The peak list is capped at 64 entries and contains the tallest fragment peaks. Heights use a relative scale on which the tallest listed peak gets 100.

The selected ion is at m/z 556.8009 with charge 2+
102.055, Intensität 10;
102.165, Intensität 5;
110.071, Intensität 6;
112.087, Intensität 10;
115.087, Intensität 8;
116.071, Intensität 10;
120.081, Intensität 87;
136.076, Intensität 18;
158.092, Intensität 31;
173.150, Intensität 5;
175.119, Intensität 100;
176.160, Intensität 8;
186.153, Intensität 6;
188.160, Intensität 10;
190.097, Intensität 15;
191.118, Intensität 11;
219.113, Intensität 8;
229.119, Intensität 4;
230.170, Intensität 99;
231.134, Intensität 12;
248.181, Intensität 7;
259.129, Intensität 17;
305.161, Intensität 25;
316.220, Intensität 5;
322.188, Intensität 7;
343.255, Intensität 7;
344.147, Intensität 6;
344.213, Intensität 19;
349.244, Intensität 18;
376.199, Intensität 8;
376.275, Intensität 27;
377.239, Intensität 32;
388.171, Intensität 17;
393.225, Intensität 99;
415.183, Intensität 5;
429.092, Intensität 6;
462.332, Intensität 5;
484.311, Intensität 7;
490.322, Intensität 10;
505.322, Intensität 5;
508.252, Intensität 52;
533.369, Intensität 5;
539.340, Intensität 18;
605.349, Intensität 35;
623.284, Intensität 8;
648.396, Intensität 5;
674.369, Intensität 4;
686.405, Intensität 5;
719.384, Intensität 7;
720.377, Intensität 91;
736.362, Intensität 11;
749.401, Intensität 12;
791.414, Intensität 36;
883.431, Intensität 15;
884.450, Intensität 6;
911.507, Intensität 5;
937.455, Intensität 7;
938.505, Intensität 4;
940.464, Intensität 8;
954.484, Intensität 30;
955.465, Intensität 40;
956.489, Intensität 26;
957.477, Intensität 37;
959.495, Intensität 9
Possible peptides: {"[TMT6plex]-FLDDAFR": 0.99}
Calculated mass: 1111.5865 Da | Mass error: +0.7 ppm | Share of listed intensity explained: 63% | Measured neutral mass: 1111.587 Da | Stretches of unproven order: none
Peak assignments: imm R-NH3 112.087, imm F 120.081, y1-NH3 158.092, y1 175.119, int(AF-CO) 191.118, int(AF) 219.113, int(LD) 229.119, tag ion 230.170, y2-NH3 305.161, y2 322.188, int(LDD) 344.147, a1 349.244, y3-NH3 376.199, b1 377.239, y3 393.225, int(LDDA) 415.183, a2 462.332, b2 490.322, y4 508.252, b3 605.349, y5 623.284, b4 720.377, y6 736.362, b5 791.414

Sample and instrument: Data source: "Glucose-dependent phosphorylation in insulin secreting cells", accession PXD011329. The specimen is from Rattus norvegicus. Recorded for this sample: strain: INS-1E; material: cell lysate; medium: Krebs-Ringer bicarbonate HEPES buffer; multiplexed conditions: high glucose 16.7 mM and low glucose 2.5 mM at 5, 30 and 60 min. Digestion of the proteins employed trypsin. The instrument in this experiment was LTQ Orbitrap Elite.